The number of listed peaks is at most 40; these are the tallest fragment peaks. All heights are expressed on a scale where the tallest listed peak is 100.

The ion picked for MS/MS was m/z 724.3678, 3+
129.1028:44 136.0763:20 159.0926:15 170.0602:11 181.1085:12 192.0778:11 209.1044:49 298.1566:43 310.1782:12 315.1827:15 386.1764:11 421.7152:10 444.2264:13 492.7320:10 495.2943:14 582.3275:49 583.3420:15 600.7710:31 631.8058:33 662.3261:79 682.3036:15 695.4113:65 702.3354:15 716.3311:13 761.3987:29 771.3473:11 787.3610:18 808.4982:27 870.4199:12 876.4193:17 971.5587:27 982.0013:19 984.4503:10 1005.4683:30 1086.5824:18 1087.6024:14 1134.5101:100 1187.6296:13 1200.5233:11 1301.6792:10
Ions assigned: 129.1028 y1-H2O; 136.0763 imm Y; 181.1085 a2; 209.1044 b2; 310.1782 y2; 386.1764 b7++; 492.7320 b9++; 495.2943 y4; 582.3275 y5; 600.7710 b11++; 682.3036 b12++; 695.4113 y6; 771.3473 b7; 808.4982 y7; 870.4199 b8; 971.5587 y8; 982.0013 y17++; 984.4503 b9; 1086.5824 y9; 1187.6296 y10; 1200.5233 b11; 1301.6792 y11
Possible identities: {"AHKFGDDVNTDYIISGKYK": "99%"}
Mods: none; Chemical formula: C98H147N25O31; Explained intensity: 50%; Bonds covered: 11 of 18; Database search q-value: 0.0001

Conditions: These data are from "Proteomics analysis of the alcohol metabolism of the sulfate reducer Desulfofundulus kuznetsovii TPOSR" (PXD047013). Source organism: Desulfofundulus sp. TPOSR. Sample conditions: strain: TPOSR (DSM 110707); genome: GCF_011393055.1; material: cells; treatment: lactate (20 mM) as electron donor; time: mid-exponential phase. Enzyme used for proteolysis: trypsin. Which instrument and fragmentation? Orbitrap Exploris 480 and HCD.